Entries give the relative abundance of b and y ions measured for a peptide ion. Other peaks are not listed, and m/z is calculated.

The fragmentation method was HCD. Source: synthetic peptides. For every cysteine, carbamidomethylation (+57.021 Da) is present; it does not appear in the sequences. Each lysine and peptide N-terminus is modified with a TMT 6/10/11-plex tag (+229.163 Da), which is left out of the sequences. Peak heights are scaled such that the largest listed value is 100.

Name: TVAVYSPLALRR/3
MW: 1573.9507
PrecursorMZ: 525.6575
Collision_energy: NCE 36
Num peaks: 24
175.119 53 y1
258.174 4 y4^2+
331.220 13 y2
363.243 38 y6^2+
406.759 12 y7^2+
430.286 17 b2
444.304 4 y3
488.290 6 y8^2+
501.323 76 b3
515.341 15 y4
537.825 2 y9^2+
573.343 5 y10^2+
600.392 100 b4
622.876 6 y11^2+
628.425 7 y5
700.927 11 b11^2+
725.478 22 y6
763.455 28 b5
812.510 12 y7
850.487 20 b6
975.573 6 y8
1074.642 2 y9
1145.679 3 y10
1244.747 2 y11

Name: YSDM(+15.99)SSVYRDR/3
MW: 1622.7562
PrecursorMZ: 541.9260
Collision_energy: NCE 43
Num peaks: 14
175.119 100 y1
223.627 2 y3^2+
290.146 13 y2
305.159 5 y4^2+
354.693 11 y5^2+
393.234 16 b1
398.209 31 y6^2+
441.725 15 y7^2+
480.266 16 b2
515.243 6 y8^2+
595.292 92 b3
609.310 5 y4
742.328 3 b4
795.411 3 y6

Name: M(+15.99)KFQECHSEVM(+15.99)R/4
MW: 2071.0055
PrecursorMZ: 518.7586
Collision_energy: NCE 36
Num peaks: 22
175.119 39 y1
322.154 5 y2
367.735 27 b2^2+
377.206 2 b1
387.682 27 y6^2+
421.223 24 y3
441.270 37 b3^2+
467.697 29 y7^2+
479.246 20 b7^3+
505.299 41 b4^2+
508.256 24 b8^3+
550.265 34 y4
551.271 37 b9^3+
565.943 10 y11^3+
569.820 95 b5^2+
584.293 10 b10^3+
633.305 2 b11^3+
637.297 100 y5
649.836 85 b6^2+
718.365 7 b7^2+
774.356 17 y6
934.387 2 y7

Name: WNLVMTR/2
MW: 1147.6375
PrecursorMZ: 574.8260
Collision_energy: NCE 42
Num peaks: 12
175.119 87 y1
276.167 13 y2
310.183 2 y5^2+
407.207 12 y3
416.250 24 b1
506.276 11 y4
530.292 100 b2
619.360 11 y5
643.377 93 b3
733.403 22 y6
742.445 50 b4
873.485 11 b5

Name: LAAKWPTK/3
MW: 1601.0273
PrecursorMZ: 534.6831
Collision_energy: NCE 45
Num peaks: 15
287.692 1 y3^2+
343.254 41 b1
376.276 42 y1
414.291 39 b2
421.797 24 b4^2+
477.323 18 y2
485.328 30 b3
514.836 9 b5^2+
559.360 4 y5^2+
574.376 100 y3
594.879 4 y6^2+
613.887 1 b7^2+
630.397 8 y7^2+
760.456 28 y4
1028.666 1 b5

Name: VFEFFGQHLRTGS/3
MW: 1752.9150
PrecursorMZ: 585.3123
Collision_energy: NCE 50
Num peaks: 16
106.050 3 y1
163.071 2 y2
264.119 3 y3
329.239 100 b1
335.685 5 y6^2+
420.220 14 y4
476.307 60 b2
533.304 21 y5
605.350 76 b3
670.363 10 y6
752.418 12 b4
798.422 1 y7
855.443 5 y8
899.486 1 b5
956.508 1 b6
1002.512 1 y9

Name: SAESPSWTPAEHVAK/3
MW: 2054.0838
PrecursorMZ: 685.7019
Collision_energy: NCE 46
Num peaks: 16
317.202 24 b1
342.224 6 y4^2+
376.276 40 y1
388.239 27 b2
447.313 100 y2
517.282 77 b3
546.381 50 y3
604.314 78 b4
683.440 11 y4
701.367 5 b5
788.399 41 b6
812.483 4 y5
883.520 3 y6
974.478 5 b7
980.573 5 y7
1075.526 3 b8

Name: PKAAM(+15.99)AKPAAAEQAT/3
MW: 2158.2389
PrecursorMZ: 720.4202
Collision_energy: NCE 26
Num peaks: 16
120.066 9 y1
191.103 17 y2
319.161 13 y3
342.744 4 b2^2+
378.263 9 b3^2+
413.781 9 b4^2+
487.299 9 b5^2+
522.817 4 b6^2+
701.446 100 b7^2+
758.368 30 y8
785.491 13 b9^2+
821.010 13 b10^2+
856.528 13 b11^2+
921.050 35 b12^2+
985.079 22 b13^2+
1020.598 4 b14^2+

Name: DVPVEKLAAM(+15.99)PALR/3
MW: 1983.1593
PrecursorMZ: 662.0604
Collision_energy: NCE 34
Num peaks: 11
175.119 86 y1
345.197 100 b1
444.266 86 b2
456.293 29 y4
563.847 43 b6^2+
608.376 14 y9^2+
620.389 57 b7^2+
655.908 57 b8^2+
691.426 57 b9^2+
764.944 29 b10^2+
770.958 29 y12^2+

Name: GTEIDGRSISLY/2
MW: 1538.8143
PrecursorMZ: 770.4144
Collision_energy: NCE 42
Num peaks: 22
182.081 12 y1
287.192 17 b1
295.165 7 y2
382.197 2 y3
388.239 18 b2
479.761 21 b7^2+
517.282 84 b3
523.277 8 b8^2+
579.819 2 b9^2+
623.335 8 b10^2+
630.366 38 b4
679.878 5 b11^2+
738.414 3 y6
745.393 79 b5
795.436 100 y7
802.414 17 b6
910.463 7 y8
958.516 3 b7
1023.547 10 y9
1045.548 2 b8
1152.589 4 y10
1253.637 3 y11

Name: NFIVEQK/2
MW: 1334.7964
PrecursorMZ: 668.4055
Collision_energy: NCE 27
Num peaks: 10
344.213 67 b1
376.276 67 y1
491.282 67 b2
504.334 67 y2
604.366 100 b3
633.377 67 y3
703.434 67 b4
732.445 100 y4
832.477 67 b5
845.529 33 y5

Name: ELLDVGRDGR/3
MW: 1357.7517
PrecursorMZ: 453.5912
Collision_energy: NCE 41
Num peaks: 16
175.119 13 y1
232.140 79 y2
252.138 2 y4^2+
280.649 7 y5^2+
330.183 100 y6^2+
347.167 15 y3
359.213 61 b1
387.696 2 y7^2+
444.238 3 y8^2+
472.297 59 b2
500.780 6 y9^2+
564.317 3 b8^2+
585.381 17 b3
659.358 3 y6
700.408 54 b4
799.476 1 b5

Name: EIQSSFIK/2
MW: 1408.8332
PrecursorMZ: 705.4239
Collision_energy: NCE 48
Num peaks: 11
359.213 100 b1
376.276 26 y1
472.297 21 b2
489.360 6 y2
600.355 15 b3
636.428 2 y3
687.387 8 b4
723.460 2 y4
774.419 6 b5
810.492 2 y5
921.488 2 b6

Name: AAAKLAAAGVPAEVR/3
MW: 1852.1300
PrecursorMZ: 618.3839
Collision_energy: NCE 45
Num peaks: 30
175.119 77 y1
274.187 100 y2
286.164 2 y5^2+
301.207 37 b1
372.244 28 b2
400.773 28 b4^2+
403.230 3 y3
443.282 12 b3
457.315 20 b5^2+
474.267 2 y4
492.834 29 b6^2+
528.352 26 b7^2+
563.871 18 b8^2+
571.320 15 y5
592.382 48 b9^2+
641.916 10 b10^2+
670.388 2 y6
727.410 5 y7
741.454 2 y13^2+
776.972 2 y14^2+
798.447 6 y8
800.539 3 b4
869.484 8 y9
913.624 1 b5
940.521 10 y10
984.661 2 b6
1053.605 6 y11
1055.698 1 b7
1126.735 1 b8
1183.756 1 b9